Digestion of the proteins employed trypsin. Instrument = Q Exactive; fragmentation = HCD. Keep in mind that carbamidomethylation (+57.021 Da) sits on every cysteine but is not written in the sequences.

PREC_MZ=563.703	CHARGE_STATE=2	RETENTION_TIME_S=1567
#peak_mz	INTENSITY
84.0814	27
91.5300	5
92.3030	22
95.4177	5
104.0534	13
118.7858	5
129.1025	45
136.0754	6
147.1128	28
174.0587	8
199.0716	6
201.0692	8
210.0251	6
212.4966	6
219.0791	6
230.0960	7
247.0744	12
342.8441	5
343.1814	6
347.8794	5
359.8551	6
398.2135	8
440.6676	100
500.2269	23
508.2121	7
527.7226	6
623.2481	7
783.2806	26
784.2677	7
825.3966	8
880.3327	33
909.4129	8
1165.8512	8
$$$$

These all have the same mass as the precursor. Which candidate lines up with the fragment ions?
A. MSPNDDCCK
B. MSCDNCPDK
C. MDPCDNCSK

Candidate C: MDPCDNCSK.

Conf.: very strong
Identified fragments: 147.1128 -> y1 +K, 508.2121 -> y4 +NCS, 623.2481 -> y5 +D, 783.2806 -> y6 +C, 880.3327 -> y7 +P, 440.6676 -> y7++, 247.0744 -> b2 +MD, 129.1025 -> y1-H2O, 219.0791 -> a2, 84.0814 -> imm(K-NH3), 104.0534 -> imm(M)